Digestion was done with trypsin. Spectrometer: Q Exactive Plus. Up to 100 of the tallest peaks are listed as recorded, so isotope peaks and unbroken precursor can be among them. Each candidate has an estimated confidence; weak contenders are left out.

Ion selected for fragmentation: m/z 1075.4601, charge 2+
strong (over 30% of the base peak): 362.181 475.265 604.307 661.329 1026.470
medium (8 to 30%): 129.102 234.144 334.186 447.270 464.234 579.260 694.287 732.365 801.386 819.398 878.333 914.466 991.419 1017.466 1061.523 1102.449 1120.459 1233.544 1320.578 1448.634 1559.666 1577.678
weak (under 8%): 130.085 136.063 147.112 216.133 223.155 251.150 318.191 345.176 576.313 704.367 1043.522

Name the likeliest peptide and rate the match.
[Gln->pyro-Glu]-QLHLEGASLELS[Phospho]DDDTESK (99%)

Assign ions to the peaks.
362.18 b_3+, 604.31 b_5+, 475.27 b_4+, 1026.47 prec-H3PO4++, 661.33 b_6+, 1448.63 y_14-H3PO4+, 732.37 b_7+, 991.42 y_9-H3PO4+, 1320.58 y_12-H3PO4+, 447.27 a_4+, 234.14 y_2+, 801.39 b_8-H2O+, 1061.52 b_10+, 1577.68 y_15-H3PO4+, 334.19 a_3+, 464.23 y_4+, 1120.46 y_10-H3PO4+, 914.47 b_9-H2O+, 878.33 y_8-H3PO4+, 694.29 y_6+, 1233.54 y_11-H3PO4+, 819.40 b_8+, 579.26 y_5+, 129.10 y_1-H2O+, 576.31 a_5+, 345.18 y_3-H2O+, 704.37 a_7+, 147.11 y_1+, 251.15 int. LH, 216.13 y_2-H2O+, 130.09 y_1-NH3+, 1043.52 b_10-H2O+, 223.16 int. LH-CO

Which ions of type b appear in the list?
b3, b4, b5, b6, b7, b8 and b10.